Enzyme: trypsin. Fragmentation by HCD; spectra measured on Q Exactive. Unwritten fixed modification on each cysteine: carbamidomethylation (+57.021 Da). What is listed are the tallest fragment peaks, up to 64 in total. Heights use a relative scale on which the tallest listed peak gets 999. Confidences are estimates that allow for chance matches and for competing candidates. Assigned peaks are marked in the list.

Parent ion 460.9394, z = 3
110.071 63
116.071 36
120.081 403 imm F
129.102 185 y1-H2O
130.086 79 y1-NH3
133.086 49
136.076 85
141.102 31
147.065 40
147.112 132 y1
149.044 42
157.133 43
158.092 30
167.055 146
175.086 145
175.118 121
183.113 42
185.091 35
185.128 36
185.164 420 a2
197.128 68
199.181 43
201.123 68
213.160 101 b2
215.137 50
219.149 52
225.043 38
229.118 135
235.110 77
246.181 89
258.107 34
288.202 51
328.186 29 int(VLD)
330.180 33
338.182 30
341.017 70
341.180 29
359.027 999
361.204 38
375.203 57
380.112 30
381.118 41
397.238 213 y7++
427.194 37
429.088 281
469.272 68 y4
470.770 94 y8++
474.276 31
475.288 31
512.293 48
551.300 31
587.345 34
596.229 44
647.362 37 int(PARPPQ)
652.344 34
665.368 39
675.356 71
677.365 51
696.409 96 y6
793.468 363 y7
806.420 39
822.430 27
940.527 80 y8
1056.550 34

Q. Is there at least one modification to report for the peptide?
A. No reportable modification.

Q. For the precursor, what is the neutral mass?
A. It comes to 1379.796 Da, via (m/z − 1.00728) × 3.

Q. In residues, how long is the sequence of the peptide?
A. Residues: 12.

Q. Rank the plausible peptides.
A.
* LVLDFPARPPQK | high

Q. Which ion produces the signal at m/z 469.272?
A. What appears at m/z 469.272 is y4, namely the last 4 residues (PPQK), charge 1+.

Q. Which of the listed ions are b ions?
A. b2.